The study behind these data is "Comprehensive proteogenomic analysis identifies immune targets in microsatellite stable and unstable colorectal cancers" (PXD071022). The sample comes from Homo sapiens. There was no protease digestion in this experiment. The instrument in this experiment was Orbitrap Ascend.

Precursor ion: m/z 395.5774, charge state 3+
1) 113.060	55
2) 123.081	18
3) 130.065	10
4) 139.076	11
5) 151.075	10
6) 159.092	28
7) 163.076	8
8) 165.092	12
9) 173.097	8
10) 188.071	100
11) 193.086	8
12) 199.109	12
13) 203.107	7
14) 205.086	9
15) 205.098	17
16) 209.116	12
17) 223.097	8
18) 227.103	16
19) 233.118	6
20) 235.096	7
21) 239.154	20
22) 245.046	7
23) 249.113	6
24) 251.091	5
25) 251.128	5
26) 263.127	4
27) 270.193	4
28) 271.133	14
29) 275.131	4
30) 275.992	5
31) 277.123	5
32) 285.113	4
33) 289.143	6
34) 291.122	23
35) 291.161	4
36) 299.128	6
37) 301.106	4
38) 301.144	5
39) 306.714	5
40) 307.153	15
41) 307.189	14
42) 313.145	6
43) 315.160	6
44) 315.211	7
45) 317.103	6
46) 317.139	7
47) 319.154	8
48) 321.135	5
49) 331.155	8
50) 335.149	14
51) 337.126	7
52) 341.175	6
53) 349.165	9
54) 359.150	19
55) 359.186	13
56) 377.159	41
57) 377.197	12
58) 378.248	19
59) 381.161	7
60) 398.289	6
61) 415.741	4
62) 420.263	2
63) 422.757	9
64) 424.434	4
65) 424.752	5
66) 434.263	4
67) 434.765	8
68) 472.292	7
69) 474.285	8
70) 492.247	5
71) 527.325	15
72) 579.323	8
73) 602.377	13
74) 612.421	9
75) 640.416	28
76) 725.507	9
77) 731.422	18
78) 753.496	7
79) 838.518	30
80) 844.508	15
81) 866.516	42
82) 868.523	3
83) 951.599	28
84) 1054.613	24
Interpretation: LQVLEKIRW
Estimated probability: 0.90
Runners-up: none
Mods: none; Calculated monoisotopic mass: 1183.7077 Da; Precursor error: +2.2 ppm; Intensity explained: 13%; Cleavages seen: 6 of 8; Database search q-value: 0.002; Source protein: Bifunctional 3'-phosphoadenosine 5'-phosphosulfate synthase 2 (PAPSS2, O95340); Residues: 371-379
Marked peaks: 159.09 (imm. W), 205.10 (y1), 422.76 (y6++), 472.29 (y7++), 474.29 (y3), 602.38 (y4), 731.42 (y5), 844.51 (y6), 1054.61 (y8-NH3)